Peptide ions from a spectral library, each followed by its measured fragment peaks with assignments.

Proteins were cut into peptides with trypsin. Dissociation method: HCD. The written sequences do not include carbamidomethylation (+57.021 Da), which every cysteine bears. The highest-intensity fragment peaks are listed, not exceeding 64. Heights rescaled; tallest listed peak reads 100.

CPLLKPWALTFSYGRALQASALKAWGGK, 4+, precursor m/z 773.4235
155.08 20
159.09 28 imm. W
169.10 30
183.15 17
185.13 17
201.12 15
204.09 14
204.13 18 y2
211.14 23
221.13 19
226.12 24
256.14 17
258.09 23 b2
261.16 36 y3
268.16 23
272.12 34
272.17 26
274.63 15
284.14 27
343.16 22
355.18 31 internal PWA
357.18 15
371.17 72 b3
428.25 24
447.23 36 y4
456.24 42
484.26 31 b4
511.24 38
518.27 31 y5
548.25 100
612.35 16 b5
637.68 18 y18+++
646.36 20 y6
649.30 19
733.42 15 y27++++
768.92 17 prec-H2O++++
769.17 67 prec-NH3++++
769.42 70 prec-NH3++++ iso1
785.45 15
789.94 13
827.11 17 y23+++
830.48 13 y8
832.84 26
833.05 20
833.24 14
836.45 24
836.64 22
838.96 15 y16++
841.70 17
870.14 15
882.48 55 y17++
896.99 13
908.25 14
956.02 42 y18++
956.51 41
1006.54 42 y19++
1021.48 17
1052.58 25
1063.58 20
1098.60 26 y21++
1127.62 25
1168.40 18
1177.31 26
1210.99 16
Certainty: confident, 99%